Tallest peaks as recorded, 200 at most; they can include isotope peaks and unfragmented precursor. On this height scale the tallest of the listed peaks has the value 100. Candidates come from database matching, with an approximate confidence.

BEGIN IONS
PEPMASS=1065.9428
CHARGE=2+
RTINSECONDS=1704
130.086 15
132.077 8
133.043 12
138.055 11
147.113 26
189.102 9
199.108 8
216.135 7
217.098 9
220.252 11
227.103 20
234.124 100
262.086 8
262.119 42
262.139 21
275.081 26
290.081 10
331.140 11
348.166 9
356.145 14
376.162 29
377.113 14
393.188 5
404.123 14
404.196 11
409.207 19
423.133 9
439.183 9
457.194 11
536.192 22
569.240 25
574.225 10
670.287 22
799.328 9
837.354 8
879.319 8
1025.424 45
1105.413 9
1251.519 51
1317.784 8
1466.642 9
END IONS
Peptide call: [+57.0215]-GFNC[+57.0215]ESKPEPEETC[+57.0215]FDK
Assignment confidence: 0.75
Alternative assignments: none of these, probability 0.25
Matched peaks: 147.113 is y1 +K; 262.139 is y2 +D; 409.207 is y3 +F; 569.240 is y4 +C[+57.0215]; 670.287 is y5 +T; 799.328 is y6 +E; 1025.424 is y8 +PE; 1251.519 is y10 +PE; 1466.642 is y12 +SK; 262.119 is b2 +[+57.0215]-GF; 376.162 is b3 +N; 536.192 is b4 +C[+57.0215]; 130.086 is y1-NH3; 234.124 is a2; 348.166 is a3; 199.108 is internal PE-CO; 216.135 is internal SK; 227.103 is internal PE; 262.086 is internal TC[+57.0215]; 275.081 is internal NC[+57.0215]; 290.081 is internal C[+57.0215]E; 356.145 is internal EPE; 377.113 is internal C[+57.0215]ES; 404.123 is internal NC[+57.0215]E; 423.133 is internal C[+57.0215]FD; 457.194 is internal PEET; 133.043 is immonium C(cam)

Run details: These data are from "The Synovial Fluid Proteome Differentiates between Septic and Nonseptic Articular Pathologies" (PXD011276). Derived from Equus caballus. Proteolytic enzyme: trypsin. Acquisition instrument: Q Exactive.